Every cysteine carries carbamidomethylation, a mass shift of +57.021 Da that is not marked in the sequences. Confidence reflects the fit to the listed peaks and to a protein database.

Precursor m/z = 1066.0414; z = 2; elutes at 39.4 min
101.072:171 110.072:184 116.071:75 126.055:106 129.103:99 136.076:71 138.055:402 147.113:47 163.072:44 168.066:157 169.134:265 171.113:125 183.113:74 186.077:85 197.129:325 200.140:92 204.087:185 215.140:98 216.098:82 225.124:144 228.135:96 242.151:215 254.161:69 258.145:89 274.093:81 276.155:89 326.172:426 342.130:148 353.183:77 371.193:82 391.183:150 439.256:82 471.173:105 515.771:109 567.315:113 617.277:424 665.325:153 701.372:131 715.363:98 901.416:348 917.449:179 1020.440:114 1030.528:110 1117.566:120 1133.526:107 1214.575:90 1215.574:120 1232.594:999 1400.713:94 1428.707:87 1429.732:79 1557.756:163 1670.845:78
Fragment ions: 163.07 is y2; 254.16 is b2; 701.37 is b6; 917.45 is b8; 1030.53 is b9; 1117.57 is b10; 1232.59 is b11; 665.33 is b12++; 1428.71 is b13; 1557.76 is b14; 1670.85 is b15; 216.10 is y3-H2O; 1214.58 is b11-H2O; 1215.57 is b11-NH3; 1400.71 is a13; 228.14 is VAG internal; 326.17 is PVE internal; 353.18 is ELQ-H2O internal; 371.19 is ELQ internal; 439.26 is PVEL internal; 567.32 is PVELQ internal; 101.07 is immonium Q
Sequence: RPTAFQSELSDPVELQVAGS (near certain)
Chemical formula: C92H147N25O33
Calculated monoisotopic mass: 2130.0593 Da
Mass error: +4.2 ppm
Matched intensity: 43%
Species: Equus caballus
Specificity: one end was not made by the enzyme
Stretches of unproven order: R1-P2, T3-Q6, S7-E8, Q16-A18, G19-S20

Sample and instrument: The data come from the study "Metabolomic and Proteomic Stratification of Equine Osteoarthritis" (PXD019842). Source organism: Equus caballus. Sample conditions: material: synovial fluid; extract: native (no depletion). The digest was prepared with trypsin. Mass spectrometer used: Q Exactive.